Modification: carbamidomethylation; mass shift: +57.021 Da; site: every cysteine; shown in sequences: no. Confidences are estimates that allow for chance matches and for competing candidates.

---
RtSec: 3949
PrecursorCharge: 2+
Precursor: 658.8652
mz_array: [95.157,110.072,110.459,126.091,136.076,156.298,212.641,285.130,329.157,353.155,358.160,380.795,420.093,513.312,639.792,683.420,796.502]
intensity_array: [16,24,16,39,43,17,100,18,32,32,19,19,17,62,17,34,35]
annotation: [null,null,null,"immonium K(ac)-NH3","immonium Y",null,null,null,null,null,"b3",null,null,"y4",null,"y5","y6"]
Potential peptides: {"EDLYLK(+42.01)PIQR": 0.90}
Mods: acetylation on K6
Molecular formula: C60H97N15O18
Explained intensity: 43%
Protein's organism: Mus musculus
Neutral mass: 1315.716 Da
Order not fixed by the main ion series: E1-L3, P7-R10

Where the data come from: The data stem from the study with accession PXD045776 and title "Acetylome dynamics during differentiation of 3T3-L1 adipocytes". This one is from Mus musculus. Digestion protease: trypsin. Instrument | Q Exactive HF.